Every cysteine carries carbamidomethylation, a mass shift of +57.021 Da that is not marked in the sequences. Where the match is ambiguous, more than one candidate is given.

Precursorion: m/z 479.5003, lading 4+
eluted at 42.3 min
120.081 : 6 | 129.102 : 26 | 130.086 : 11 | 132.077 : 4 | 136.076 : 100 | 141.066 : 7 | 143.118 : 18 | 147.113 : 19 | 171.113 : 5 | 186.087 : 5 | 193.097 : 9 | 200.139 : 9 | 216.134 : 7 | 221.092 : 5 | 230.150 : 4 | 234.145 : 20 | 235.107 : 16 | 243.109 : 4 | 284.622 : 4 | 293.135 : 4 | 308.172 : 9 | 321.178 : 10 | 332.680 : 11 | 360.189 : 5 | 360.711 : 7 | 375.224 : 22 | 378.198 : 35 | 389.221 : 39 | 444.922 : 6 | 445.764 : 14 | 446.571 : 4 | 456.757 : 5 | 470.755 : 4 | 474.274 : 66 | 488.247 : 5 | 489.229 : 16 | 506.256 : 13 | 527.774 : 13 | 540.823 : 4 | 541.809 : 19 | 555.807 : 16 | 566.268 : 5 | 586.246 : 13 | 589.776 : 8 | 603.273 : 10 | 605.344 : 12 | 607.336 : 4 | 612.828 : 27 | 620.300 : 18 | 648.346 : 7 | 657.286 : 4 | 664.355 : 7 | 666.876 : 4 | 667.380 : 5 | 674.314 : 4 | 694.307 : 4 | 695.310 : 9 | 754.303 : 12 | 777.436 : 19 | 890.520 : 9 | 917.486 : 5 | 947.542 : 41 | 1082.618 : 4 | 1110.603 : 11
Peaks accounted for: 147.113 is y1 +K | 234.145 is y2 +S | 321.178 is y3 +S | 378.198 is y4 +G | 506.256 is y5 +Q | 620.300 is y6 +N | 171.113 is b2 +AV | 308.172 is b3 +H | 664.355 is b6 +ARE | 332.680 is b6(2+) | 777.436 is b7 +L | 389.221 is b7(2+) | 890.520 is b8 +L | 445.764 is b8(2+) | 947.542 is b9 +G | 474.274 is b9(2+) | 1110.603 is b10 +Y | 555.807 is b10(2+) | 612.828 is b11(2+) +N | 648.346 is b12(2+) +A | 129.102 is y1-H2O | 130.086 is y1-NH3 | 216.134 is y2-H2O | 360.189 is y4-H2O | 488.247 is y5-H2O | 489.229 is y5-NH3 | 603.273 is y6-NH3 | 674.314 is y7-NH3 | 143.118 is a2 | 186.087 is internal NA | 193.097 is internal GY-CO | 221.092 is internal GY | 243.109 is internal NQ | 136.076 is Y immonium
Possible identities:
1. AVHARELLGYNANQGSSK (0.99)
Elemental formula: C81H131N27O27 | Error: +0.7 ppm | Share of listed intensity explained: 73% | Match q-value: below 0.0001 | Source protein: Zinc finger protein Xfin-like (LOC113504581, A0A7E5WRG6) | Order not fixed by the main ion series: A1-V2, A4-E6

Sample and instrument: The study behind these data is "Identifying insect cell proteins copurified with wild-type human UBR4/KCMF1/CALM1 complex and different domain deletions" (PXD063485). Species sampled: Trichoplusia ni. The sample: strain: High Five cells; material: purified recombinant human UBR4/KCMF1/CALM1 complex with copurified insect proteins; extract: HisTrap affinity and size-exclusion purification. Digestion of the proteins employed trypsin. Fragmentation by HCD; spectra measured on Orbitrap Exploris 480.